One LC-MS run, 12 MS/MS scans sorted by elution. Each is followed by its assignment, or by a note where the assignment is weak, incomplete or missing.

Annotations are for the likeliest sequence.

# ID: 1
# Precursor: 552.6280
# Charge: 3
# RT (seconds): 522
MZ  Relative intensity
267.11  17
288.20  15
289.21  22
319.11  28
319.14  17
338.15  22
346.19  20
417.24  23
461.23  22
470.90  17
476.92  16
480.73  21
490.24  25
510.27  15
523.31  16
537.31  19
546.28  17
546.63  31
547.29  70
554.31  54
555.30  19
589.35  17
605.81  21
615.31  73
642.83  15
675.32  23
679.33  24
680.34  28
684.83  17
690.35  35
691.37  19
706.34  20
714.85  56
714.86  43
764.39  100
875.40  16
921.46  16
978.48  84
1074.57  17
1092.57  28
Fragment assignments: no ion series assigned
Rank 1: no reliable match

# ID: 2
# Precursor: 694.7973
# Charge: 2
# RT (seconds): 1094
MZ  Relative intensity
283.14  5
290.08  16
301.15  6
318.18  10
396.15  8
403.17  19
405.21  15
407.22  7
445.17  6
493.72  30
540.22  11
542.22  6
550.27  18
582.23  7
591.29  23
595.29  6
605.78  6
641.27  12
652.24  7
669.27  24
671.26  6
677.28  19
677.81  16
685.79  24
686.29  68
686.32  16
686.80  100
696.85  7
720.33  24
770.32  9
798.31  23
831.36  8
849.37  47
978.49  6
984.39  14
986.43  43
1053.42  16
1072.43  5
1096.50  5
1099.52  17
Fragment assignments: no ion series assigned
Rank 1: unknown

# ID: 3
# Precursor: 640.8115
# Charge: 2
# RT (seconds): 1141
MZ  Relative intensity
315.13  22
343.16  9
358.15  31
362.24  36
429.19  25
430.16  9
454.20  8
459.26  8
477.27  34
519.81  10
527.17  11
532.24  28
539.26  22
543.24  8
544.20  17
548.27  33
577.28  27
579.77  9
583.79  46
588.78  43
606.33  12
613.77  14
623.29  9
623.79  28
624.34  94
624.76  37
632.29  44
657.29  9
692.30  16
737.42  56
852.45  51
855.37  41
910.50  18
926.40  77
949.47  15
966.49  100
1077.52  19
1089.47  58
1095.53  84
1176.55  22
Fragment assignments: 315.13 -> b3; 343.16 -> NDI internal; 362.24 -> y3; 459.26 -> y4-H2O; 477.27 -> y4; 527.17 -> b5-NH3; 539.26 -> y9-H2O^2; 544.20 -> b5; 548.27 -> y9^2; 583.79 -> y10^2; 606.33 -> y5-H2O; 624.34 -> y5; 632.29 -> precursor-NH3^2; 657.29 -> b6; 737.42 -> y6; 852.45 -> y7; 949.47 -> y8-NH3; 966.49 -> y8; 1077.52 -> y9-H2O; 1095.53 -> y9
Rank 1: NAENDIFDSKK
ID confidence: 0.75
Next best: something unlisted (confidence 0.25)

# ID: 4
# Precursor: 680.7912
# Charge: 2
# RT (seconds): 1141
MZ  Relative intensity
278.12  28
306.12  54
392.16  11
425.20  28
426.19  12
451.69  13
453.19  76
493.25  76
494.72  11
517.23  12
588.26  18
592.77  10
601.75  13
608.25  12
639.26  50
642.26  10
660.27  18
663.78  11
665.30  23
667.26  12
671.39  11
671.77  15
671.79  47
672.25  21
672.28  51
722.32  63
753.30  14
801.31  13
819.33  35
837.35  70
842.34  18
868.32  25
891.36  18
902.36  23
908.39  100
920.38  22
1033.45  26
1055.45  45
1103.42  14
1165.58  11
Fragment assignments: 278.12 -> a3; 306.12 -> b3; 425.20 -> a4; 453.19 -> b4; 493.25 -> y4; 639.26 -> b6; 665.30 -> y6; 671.79 -> precursor-H2O^2; 672.28 -> precursor-NH3^2; 722.32 -> y7; 753.30 -> b8; 819.33 -> y8-H2O; 837.35 -> y8; 868.32 -> b9; 891.36 -> y9-NH3; 908.39 -> y9; 1055.45 -> y10
Rank 1: AN[-17.0265]HFADGGDFGNR
ID confidence: 0.70
Next best: something unlisted (confidence 0.30)

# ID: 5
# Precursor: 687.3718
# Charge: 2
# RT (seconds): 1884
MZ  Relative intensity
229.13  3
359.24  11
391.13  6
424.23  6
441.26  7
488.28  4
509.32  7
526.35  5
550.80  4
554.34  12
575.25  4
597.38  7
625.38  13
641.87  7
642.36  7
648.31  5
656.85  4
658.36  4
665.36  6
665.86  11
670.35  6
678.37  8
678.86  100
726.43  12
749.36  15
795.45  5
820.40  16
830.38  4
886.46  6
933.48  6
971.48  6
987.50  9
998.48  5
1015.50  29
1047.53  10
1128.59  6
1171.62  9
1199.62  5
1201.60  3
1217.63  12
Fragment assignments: 229.13 -> y2-NH3; 359.24 -> y3; 391.13 -> SC[+71.0371]E internal; 424.23 -> b4-NH3; 441.26 -> b4; 488.28 -> y4; 526.35 -> a5; 554.34 -> b5; 597.38 -> a6; 625.38 -> b6; 678.37 -> precursor-H2O^2; 678.86 -> precursor-NH3^2; 749.36 -> y6; 820.40 -> y7; 886.46 -> b8; 933.48 -> y8; 987.50 -> a9; 998.48 -> b9-NH3; 1015.50 -> b9; 1047.53 -> y9; 1128.59 -> b10; 1171.62 -> a11; 1199.62 -> b11; 1217.63 -> y11
Rank 1: RGLNIASC[+71.0371]EIAR
ID confidence: 0.75
Next best: something unlisted (confidence 0.25)

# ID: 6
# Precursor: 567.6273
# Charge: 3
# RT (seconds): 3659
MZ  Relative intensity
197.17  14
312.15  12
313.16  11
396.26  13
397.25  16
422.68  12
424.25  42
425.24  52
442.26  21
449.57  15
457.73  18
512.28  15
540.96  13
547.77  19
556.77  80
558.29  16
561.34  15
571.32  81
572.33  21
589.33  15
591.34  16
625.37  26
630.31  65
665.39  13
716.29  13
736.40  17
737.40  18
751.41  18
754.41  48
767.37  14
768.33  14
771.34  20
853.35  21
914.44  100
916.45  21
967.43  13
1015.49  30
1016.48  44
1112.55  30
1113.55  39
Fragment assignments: no ion series assigned
Rank 1: unknown

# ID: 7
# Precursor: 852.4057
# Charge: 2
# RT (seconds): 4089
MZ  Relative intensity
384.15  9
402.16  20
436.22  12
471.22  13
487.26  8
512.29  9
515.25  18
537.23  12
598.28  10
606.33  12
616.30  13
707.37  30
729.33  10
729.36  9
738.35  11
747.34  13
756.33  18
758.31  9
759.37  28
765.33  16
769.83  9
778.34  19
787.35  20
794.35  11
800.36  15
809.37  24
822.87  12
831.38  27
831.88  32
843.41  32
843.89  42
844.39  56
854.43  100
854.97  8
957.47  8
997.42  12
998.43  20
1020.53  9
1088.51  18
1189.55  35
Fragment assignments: 384.15 -> b4-H2O; 402.16 -> b4; 436.22 -> y4; 515.25 -> b5; 598.28 -> b6-H2O; 606.33 -> y6; 616.30 -> b6; 707.37 -> y7; 729.33 -> b7-H2O; 747.34 -> b7; 759.37 -> y14^2; 843.41 -> precursor-H2O^2; 843.89 -> precursor-NH3^2; 844.39 -> y8; 957.47 -> y9; 997.42 -> b9; 1088.51 -> y10; 1189.55 -> y11
Rank 1: ADNTLTMIDTGIGMTK, carrying a sodium ion in place of a proton (+21.982 Da) at an undetermined site
ID confidence: 0.90

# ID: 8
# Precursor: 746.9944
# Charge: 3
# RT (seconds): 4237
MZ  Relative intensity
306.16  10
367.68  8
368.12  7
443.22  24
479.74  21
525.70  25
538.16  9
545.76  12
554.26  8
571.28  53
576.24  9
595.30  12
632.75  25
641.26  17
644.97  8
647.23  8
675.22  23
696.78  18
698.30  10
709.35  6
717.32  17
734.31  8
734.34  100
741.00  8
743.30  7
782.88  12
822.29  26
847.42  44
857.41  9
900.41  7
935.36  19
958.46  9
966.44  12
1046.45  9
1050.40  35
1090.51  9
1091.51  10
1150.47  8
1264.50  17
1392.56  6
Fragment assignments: 306.16 -> y2; 368.12 -> DDH internal; 525.70 -> b8^2; 538.16 -> b4; 595.30 -> y9^2; 675.22 -> b5; 709.35 -> y11^2; 741.00 -> precursor-H2O^3; 782.88 -> y12^2; 822.29 -> b6; 900.41 -> y14-NH3^2; 935.36 -> b7; 966.44 -> y15^2; 1046.45 -> y16^2; 1050.40 -> b8
Rank 1: FC[+57.0215]DDHFLDT[-18.0106]DQLYKH[+15.9949]MR
ID confidence: 0.20
Next best: FC[+57.0215]DDHFLDT[-18.0106]DQLYKHM[+15.9949]R (confidence 0.15); FC[+57.0215]DDHFLDTD[-18.0106]QLYKHM[+15.9949]R (confidence 0.05); something unlisted (confidence 0.60)

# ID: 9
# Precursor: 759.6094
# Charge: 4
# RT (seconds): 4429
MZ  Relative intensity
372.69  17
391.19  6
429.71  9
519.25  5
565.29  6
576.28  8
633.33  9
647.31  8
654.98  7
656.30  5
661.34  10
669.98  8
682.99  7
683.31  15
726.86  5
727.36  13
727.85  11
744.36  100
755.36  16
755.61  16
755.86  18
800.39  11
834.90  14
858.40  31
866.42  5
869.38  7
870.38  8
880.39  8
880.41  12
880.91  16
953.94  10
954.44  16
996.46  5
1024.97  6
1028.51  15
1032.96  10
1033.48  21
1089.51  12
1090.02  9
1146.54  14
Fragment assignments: no ion series assigned
Rank 1: unknown

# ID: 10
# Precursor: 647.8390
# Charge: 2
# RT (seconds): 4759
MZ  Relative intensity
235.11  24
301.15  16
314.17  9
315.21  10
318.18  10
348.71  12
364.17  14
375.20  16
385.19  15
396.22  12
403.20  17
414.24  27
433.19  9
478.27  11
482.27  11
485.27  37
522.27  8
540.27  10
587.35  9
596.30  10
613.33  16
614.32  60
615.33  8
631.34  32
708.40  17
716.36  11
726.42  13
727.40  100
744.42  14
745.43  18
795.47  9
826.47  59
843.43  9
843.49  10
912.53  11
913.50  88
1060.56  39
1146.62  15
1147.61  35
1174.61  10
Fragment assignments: no ion series assigned
Rank 1: none found

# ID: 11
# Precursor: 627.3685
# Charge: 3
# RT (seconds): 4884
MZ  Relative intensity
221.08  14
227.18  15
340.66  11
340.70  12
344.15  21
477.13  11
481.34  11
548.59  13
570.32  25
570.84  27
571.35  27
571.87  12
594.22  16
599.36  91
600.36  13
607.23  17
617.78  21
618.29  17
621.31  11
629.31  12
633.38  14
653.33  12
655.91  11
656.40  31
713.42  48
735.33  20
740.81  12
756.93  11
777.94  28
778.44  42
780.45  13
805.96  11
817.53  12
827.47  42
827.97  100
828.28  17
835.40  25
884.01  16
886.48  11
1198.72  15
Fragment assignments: 227.18 -> b2; 344.15 -> VED internal; 570.32 -> b5; 570.84 -> y9^2; 599.36 -> y10^2; 655.91 -> y11^2; 713.42 -> y12^2; 777.94 -> y13^2; 778.44 -> y13^2 iso1; 827.47 -> y14^2; 884.01 -> y15^2
Rank 1: LLVEDLGPINK[+57.0215]VMILR
ID confidence: 0.30
Next best: something unlisted (confidence 0.70)

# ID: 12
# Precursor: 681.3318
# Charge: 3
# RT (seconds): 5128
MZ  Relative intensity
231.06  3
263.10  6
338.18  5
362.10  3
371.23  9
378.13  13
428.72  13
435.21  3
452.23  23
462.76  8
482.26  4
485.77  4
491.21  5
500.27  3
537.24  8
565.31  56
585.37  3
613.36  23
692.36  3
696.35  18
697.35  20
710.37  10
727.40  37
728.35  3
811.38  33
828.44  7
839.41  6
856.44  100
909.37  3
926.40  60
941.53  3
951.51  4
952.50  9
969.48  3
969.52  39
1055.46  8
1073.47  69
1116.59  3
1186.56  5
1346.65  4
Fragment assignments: no ion series assigned
Rank 1: not identified

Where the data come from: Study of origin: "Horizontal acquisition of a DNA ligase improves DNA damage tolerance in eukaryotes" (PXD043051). The material is from Adineta vaga. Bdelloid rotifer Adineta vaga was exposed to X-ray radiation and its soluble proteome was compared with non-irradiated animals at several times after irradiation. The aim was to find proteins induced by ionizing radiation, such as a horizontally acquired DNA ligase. Recorded for this sample: material: whole animal soluble protein extract. Protein cleavage by trypsin. Spectra from timsTOF Pro.